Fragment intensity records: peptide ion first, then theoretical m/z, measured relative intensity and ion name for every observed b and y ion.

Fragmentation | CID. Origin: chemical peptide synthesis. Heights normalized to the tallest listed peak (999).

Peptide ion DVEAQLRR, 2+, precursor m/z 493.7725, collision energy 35
'175.119','75' <y1>
'215.103','43' <b2>
'286.685','7' <y4^2>
'322.204','281' <y5^2>
'331.220','8' <y2>
'344.145','26' <b3>
'386.725','47' <y6^2>
'406.717','2' <b7^2>
'415.182','20' <b4>
'436.259','999' <y7^2>
'444.304','18' <y3>
'543.241','6' <b5>
'572.363','11' <y4>
'643.400','14' <y5>
'656.325','7' <b6>
'772.442','8' <y6>
'812.426','121' <b7>
'871.511','1' <y7>

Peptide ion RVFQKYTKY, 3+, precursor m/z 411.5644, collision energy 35
'182.081','305' <y1>
'202.126','5' <b3^2>
'206.116','1' <y3^2>
'256.177','152' <b2>
'266.156','24' <b4^2>
'287.647','222' <y4^2>
'310.176','95' <y2>
'330.203','27' <b5^2>
'351.695','123' <y5^2>
'403.245','626' <b3>
'411.224','1' <y3>
'411.735','2' <b6^2>
'462.259','89' <b7^2>
'489.258','13' <y7^2>
'526.306','999' <b8^2>
'531.304','595' <b4>
'538.792','30' <y8^2>
'574.287','688' <y4>
'659.399','223' <b5>
'702.382','134' <y5>
'822.462','68' <b6>
'830.441','2' <y6>
'923.510','56' <b7>
'977.509','6' <y7>
'1076.578','1' <y8>

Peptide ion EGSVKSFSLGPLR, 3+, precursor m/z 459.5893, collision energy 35
'175.119','7' <y1>
'187.071','2' <b2>
'193.132','79' <y3^2>
'221.642','138' <y4^2>
'251.137','1' <b5^2>
'274.103','5' <b3>
'278.184','206' <y5^2>
'288.203','38' <y2>
'321.700','140' <y6^2>
'368.187','5' <b7^2>
'373.172','6' <b4>
'385.256','596' <y3>
'395.235','14' <y7^2>
'411.703','12' <b8^2>
'438.751','10' <y8^2>
'442.277','999' <y4>
'468.245','14' <b9^2>
'496.756','36' <b10^2>
'501.267','3' <b5>
'502.798','106' <y9^2>
'545.282','5' <b11^2>
'552.332','15' <y10^2>
'555.361','146' <y5>
'588.299','4' <b6>
'595.848','25' <y11^2>
'624.359','19' <y12^2>
'642.393','58' <y6>
'735.367','7' <b7>
'789.462','4' <y7>
'822.399','17' <b8>
'935.483','4' <b9>
'992.505','1' <b10>

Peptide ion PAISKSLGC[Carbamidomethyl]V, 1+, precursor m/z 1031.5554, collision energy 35
'335.138','15' <y3>
'369.213','128' <b4>
'448.222','13' <y4>
'497.308','395' <b5>
'535.254','33' <y5>
'584.340','160' <b6>
'663.349','233' <y6>
'697.424','525' <b7>
'750.381','480' <y7>
'754.446','407' <b8>
'863.466','218' <y8>
'914.476','999' <b9>
'934.503','41' <y9>

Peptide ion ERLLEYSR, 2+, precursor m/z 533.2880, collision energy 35
'175.119','43' <y1>
'262.151','25' <y2>
'286.151','53' <b2>
'321.184','7' <b5^2>
'334.174','1' <y5^2>
'399.235','10' <b3>
'425.214','297' <y3>
'446.232','4' <b7^2>
'468.767','999' <y7^2>
'512.319','70' <b4>
'554.257','108' <y4>
'641.362','231' <b5>
'667.341','100' <y5>
'780.425','218' <y6>
'804.425','59' <b6>
'891.457','70' <b7>
'936.526','1' <y7>

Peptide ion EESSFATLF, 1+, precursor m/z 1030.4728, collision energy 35
'346.124','32' <b3>
'380.218','4' <y3>
'433.157','27' <b4>
'451.255','26' <y4>
'580.225','46' <b5>
'598.324','39' <y5>
'651.262','98' <b6>
'685.356','25' <y6>
'752.310','183' <b7>
'772.388','37' <y7>
'865.394','999' <b8>

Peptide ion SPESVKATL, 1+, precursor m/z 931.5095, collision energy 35
'314.135','44' <b3>
'401.167','25' <b4>
'432.282','206' <y4>
'500.235','226' <b5>
'531.350','45' <y5>
'618.382','173' <y6>
'628.330','303' <b6>
'699.367','999' <b7>
'747.425','94' <y7>
'800.415','933' <b8>
'844.477','13' <y8>

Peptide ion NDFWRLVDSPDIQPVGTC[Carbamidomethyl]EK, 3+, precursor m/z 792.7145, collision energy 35
'230.077','20' <b2>
'269.121','5' <y4^2>
'276.155','20' <y2>
'297.631','2' <y5^2>
'347.165','27' <y6^2>
'360.167','8' <b5^2>
'377.146','96' <b3>
'395.692','567' <y7^2>
'416.709','17' <b6^2>
'436.186','273' <y3>
'459.721','93' <y8^2>
'466.243','58' <b7^2>
'516.263','66' <y9^2>
'523.756','53' <b8^2>
'537.234','152' <y4>
'563.225','48' <b4>
'567.272','110' <b9^2>
'594.255','999' <y5>
'615.799','33' <b10^2>
'622.303','811' <y11^2>
'665.819','248' <y12^2>
'673.312','559' <b11^2>
'693.324','258' <y6>
'719.326','204' <b5>
'723.332','254' <y13^2>
'729.854','642' <b12^2>
'790.376','5' <y7>
'829.409','94' <y15^2>
'832.410','152' <b6>
'842.410','140' <b14^2>
'891.944','438' <b15^2>
'918.435','557' <y8>
'920.455','199' <b16^2>
'931.478','643' <b7>
'970.979','162' <b17^2>
'1031.519','85' <y9>
'1046.505','589' <b8>
'1050.994','45' <b18^2>
'1074.033','203' <y18^2>
'1115.515','105' <b19^2>
'1131.547','83' <y19^2>
'1133.537','625' <b9>
'1146.546','67' <y10>
'1230.590','39' <b10>
'1243.599','100' <y11>
'1330.631','24' <y12>
'1345.617','178' <b11>
'1445.658','56' <y13>
'1458.701','158' <b12>
'1544.726','1' <y14>
'1586.760','183' <b13>

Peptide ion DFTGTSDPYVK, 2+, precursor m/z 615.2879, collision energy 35
'246.181','27' <y2>
'263.103','335' <b2>
'311.166','1' <y5^2>
'364.150','348' <b3>
'405.206','9' <y7^2>
'409.245','21' <y3>
'421.172','91' <b4>
'433.716','4' <y8^2>
'484.240','762' <y9^2>
'506.297','636' <y4>
'522.219','325' <b5>
'557.774','55' <y10^2>
'609.251','26' <b6>
'621.324','89' <y5>
'708.356','655' <y6>
'724.278','252' <b7>
'809.404','367' <y7>
'821.331','9' <b8>
'866.425','999' <y8>
'967.473','905' <y9>
'984.395','42' <b9>
'1083.463','409' <b10>

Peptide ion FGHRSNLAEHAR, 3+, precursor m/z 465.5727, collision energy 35
'175.119','67' <y1>
'192.111','123' <y3^2>
'205.097','58' <b2>
'246.156','104' <y2>
'256.632','54' <y4^2>
'292.151','144' <y5^2>
'293.148','34' <b5^2>
'342.156','74' <b3>
'348.693','107' <y6^2>
'350.170','286' <b6^2>
'383.215','579' <y3>
'405.714','90' <y7^2>
'406.712','873' <b7^2>
'442.230','999' <b8^2>
'449.230','99' <y8^2>
'498.257','71' <b4>
'506.752','397' <b9^2>
'512.258','968' <y4>
'527.281','297' <y9^2>
'575.281','189' <b10^2>
'583.295','818' <y5>
'585.289','89' <b5>
'595.810','366' <y10^2>
'610.800','91' <b11^2>
'624.321','842' <y11^2>
'696.379','74' <y6>
'699.332','139' <b6>
'810.422','5' <y7>
'812.416','65' <b7>
'883.453','49' <b8>
'897.454','27' <y8>
'1012.496','56' <b9>